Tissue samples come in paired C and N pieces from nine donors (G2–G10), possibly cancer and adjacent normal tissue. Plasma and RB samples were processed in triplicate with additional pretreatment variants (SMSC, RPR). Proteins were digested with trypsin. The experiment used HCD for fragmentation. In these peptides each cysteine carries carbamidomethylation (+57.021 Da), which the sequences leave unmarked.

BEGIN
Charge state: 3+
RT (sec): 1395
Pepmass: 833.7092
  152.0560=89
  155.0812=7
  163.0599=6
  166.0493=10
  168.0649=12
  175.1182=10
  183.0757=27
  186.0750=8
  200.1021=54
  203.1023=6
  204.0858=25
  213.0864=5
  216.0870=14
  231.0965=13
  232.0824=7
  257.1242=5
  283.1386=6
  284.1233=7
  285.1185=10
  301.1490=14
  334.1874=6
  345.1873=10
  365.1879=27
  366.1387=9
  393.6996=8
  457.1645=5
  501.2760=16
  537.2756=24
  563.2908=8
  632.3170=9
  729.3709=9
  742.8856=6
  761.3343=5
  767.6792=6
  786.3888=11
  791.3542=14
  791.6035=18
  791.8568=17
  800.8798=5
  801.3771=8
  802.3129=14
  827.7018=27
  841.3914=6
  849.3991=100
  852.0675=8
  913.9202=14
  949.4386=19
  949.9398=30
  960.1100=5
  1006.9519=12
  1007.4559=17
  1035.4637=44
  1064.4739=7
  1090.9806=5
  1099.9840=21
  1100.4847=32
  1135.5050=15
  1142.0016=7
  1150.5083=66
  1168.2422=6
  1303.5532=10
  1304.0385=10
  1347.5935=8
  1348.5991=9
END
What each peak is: 155.0812 (internal GP), 175.1182 (y1), 183.0757 (b2-NH3), 200.1021 (b2), 203.1023 (internal TE-CO), 213.0864 (internal PD), 231.0965 (internal TE), 283.1386 (b3-H2O), 284.1233 (b3-NH3), 301.1490 (b3), 537.2756 (y4), 563.2908 (internal PPRPD), 800.8798 (y15(2+)), 801.3771 (y15(2+) 13C), 802.3129 (b8), 827.7018 (precursor-H2O(3+)), 849.3991 (y16(2+)), 913.9202 (y17(2+)), 949.4386 (y18(2+)), 949.9398 (y18(2+) 13C), 1006.9519 (y19(2+)), 1007.4559 (y9), 1035.4637 (y20(2+)), 1064.4739 (y10), 1090.9806 (y21-H2O(2+)), 1099.9840 (y21(2+)), 1100.4847 (y21(2+) 13C), 1135.5050 (y11), 1142.0016 (y22-NH3(2+)), 1150.5083 (y22(2+)), 1347.5935 (y13), 1348.5991 (y13 13C)
Call: AQTEGDAEPPRPDAGGPNSDFNTR (99%)
Calculated mass: 2498.1058 Da | Precursor error: -0.0 ppm | Explained intensity: 61% | Cleavages seen: 14 of 23 | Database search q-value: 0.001 | Order taken from the database: A1-Q2, P10-R11, P12-D13, G16-D20, F21-T23